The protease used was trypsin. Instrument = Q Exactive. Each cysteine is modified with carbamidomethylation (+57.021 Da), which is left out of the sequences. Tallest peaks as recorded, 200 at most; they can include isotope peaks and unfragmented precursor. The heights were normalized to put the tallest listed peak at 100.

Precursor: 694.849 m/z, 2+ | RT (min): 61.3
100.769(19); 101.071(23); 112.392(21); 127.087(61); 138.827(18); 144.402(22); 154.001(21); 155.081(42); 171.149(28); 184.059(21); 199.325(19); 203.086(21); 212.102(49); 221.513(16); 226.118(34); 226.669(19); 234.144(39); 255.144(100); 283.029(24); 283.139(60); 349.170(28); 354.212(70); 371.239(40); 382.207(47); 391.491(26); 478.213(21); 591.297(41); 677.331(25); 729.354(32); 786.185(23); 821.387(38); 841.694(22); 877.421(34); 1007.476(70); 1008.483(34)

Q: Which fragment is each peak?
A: 234.144 y2 +SK, 349.170 y3 +D, 478.213 y4 +E, 591.297 y5 +L, 821.387 y7 +TE, 1007.476 y9 +SV, 155.081 b2 +GP, 212.102 b3 +G, 283.139 b4 +A, 382.207 b5 +V, 127.087 a2, 255.144 a4, 354.212 a5, 226.118 PGA internal, 1008.483 y9+i

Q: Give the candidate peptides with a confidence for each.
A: GPGAVSVTELEDSK
Est. probability: 99%